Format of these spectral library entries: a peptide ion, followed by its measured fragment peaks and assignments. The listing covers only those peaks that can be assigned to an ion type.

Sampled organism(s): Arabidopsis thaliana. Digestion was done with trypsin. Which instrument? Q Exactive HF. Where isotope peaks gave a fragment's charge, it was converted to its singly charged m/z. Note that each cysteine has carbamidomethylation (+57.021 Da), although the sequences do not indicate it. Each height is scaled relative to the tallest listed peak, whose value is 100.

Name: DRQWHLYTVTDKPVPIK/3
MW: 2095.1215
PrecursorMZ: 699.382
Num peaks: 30
147.11 15 y1
357.25 33 y3
553.37 12 y5
586.28 8 b4
661.04 6 y16³⁺
681.47 10 y6
693.38 9 precursor-H2O³⁺
695.34 37 a5
723.33 100 b5
772.39 7 b12²⁺
796.50 8 y7
808.42 12 a6
836.42 70 b6
897.54 28 y8
975.53 7 b16²⁺
996.62 9 y9
999.48 37 b7
1082.52 45 b8-H2O
1097.66 28 y10
1100.53 23 b8
1181.59 13 b9-H2O
1199.61 6 b9
1260.72 27 y11
1282.64 9 b10-H2O
1373.80 7 y12
1415.67 21 b11
1640.82 13 b13
1739.89 21 b14
1807.95 9 y15-NH3
1950.03 8 b16
Reliability: 0.99

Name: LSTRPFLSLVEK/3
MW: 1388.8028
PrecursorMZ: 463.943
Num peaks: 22
102.06 1 immonium E
120.08 9 immonium F
129.10 11 y1-H2O
130.09 5 y1-NH3
147.11 12 y1
173.13 11 a2
185.17 2 int LV-CO
201.12 7 b2
213.16 3 int LV
258.14 8 y2-H2O
276.15 11 y2
345.19 2 int STR
375.22 6 y3
575.34 6 y5
702.40 5 b6
815.48 1 b7
902.51 8 b8
914.53 1 y8-H2O
932.55 2 y8
1189.70 28 y10
1258.71 7 y11-H2O
1276.73 100 y11
Reliability: 0.99

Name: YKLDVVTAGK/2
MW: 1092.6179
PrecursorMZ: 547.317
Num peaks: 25
84.08 12 immonium K-NH3
86.10 18 immonium L/I
129.10 100 y1-H2O
130.09 3 y1-NH3
136.08 21 immonium Y
147.11 6 y1
173.13 1 int VT-CO
186.12 2 y2-H2O
201.12 2 int VT
204.13 8 y2
275.14 5 b2-NH3
275.17 7 y3
292.17 24 b2
328.19 3 int LDV
376.22 14 y4
387.24 3 b3-H2O
405.25 8 b3
457.28 3 y5-H2O
475.29 6 y5
520.28 2 b4
574.36 7 y6
689.38 19 y7
802.47 59 y8
930.56 29 y9
1093.62 55 precursor
Reliability: 0.99

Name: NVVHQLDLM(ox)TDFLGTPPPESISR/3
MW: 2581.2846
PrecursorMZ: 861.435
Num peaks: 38
186.12 3 a2
214.12 3 b2
249.09 1 int M(ox)T
256.13 2 int GTP
313.19 1 b3
344.69 2 y6²⁺
364.12 1 int M(ox)TD
450.24 1 b4
460.25 2 b8²⁺
462.27 2 y4
578.30 3 b5
688.36 7 y6
691.39 4 b6
785.42 29 y7
806.42 9 b7
855.43 3 precursor-H2O³⁺
865.44 2 y8-NH3
882.47 100 y8
919.50 10 b8
983.52 8 y9
1022.53 3 y10-H2O
1040.54 32 y10
1049.52 2 b9-NH3
1066.54 14 b9
1149.57 2 b10-H2O
1153.62 6 y11
1167.58 2 b10
1218.61 3 b11-CH4SO
1264.60 7 b11-H2O
1282.61 31 b11
1365.68 3 b12-CH4SO
1411.66 3 b12-H2O
1429.68 13 b12
1542.75 3 b13
1599.78 3 b14
1682.83 2 b15-H2O
1683.81 2 b15-NH3
1700.83 2 b15
Reliability: 0.99

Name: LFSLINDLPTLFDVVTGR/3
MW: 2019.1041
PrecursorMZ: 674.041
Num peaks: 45
171.11 7 int PT-CO
173.13 11 int SL-CO
175.12 6 y1
181.10 13 int PT-H2O
199.11 11 int PT
201.12 9 int SL
228.13 4 int IN
230.08 8 int ND
232.14 11 y2
233.16 38 a2
235.11 4 int FS
261.16 20 b2
263.10 9 int FD
294.18 6 int LPT-H2O
296.20 3 int SLI-H2O
312.19 4 int LPT
314.21 5 int SLI
315.16 8 y6-NH3²⁺
330.18 15 b3-H2O
333.19 28 y3
343.16 22 int IND
348.19 15 b3
362.17 3 int FDV
376.19 3 int LFD
428.25 4 int SLIN
432.26 55 y4
443.27 14 b4-H2O
456.25 9 int LIND
461.28 12 b4
531.32 55 y5
546.37 4 a5
574.36 5 b5
646.35 78 y6
785.42 7 b7-H2O
786.41 7 b7-NH3
793.42 92 y7
803.43 23 b7
898.51 5 b8-H2O
906.50 29 y8
916.51 18 b8
1007.55 25 y9
1086.59 30 y10-H2O
1096.61 10 b10-H2O
1104.60 100 y10
1114.61 6 b10
Reliability: 0.99

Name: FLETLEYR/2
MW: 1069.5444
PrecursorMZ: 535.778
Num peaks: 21
84.05 6 immonium E-H2O
86.10 75 immonium L/I
102.06 4 immonium E
120.08 89 immonium F
136.08 20 immonium Y
175.12 9 y1
187.14 4 int TL-CO
197.13 7 int TL-H2O
215.14 14 int TL
225.12 2 int LE-H2O
233.16 100 a2
243.13 6 int LE
261.16 35 b2
321.16 3 y2-NH3
338.18 20 y2
467.22 9 y3
580.31 10 y4
681.36 39 y5
792.39 15 y6-H2O
810.40 88 y6
923.48 17 y7
Reliability: 0.99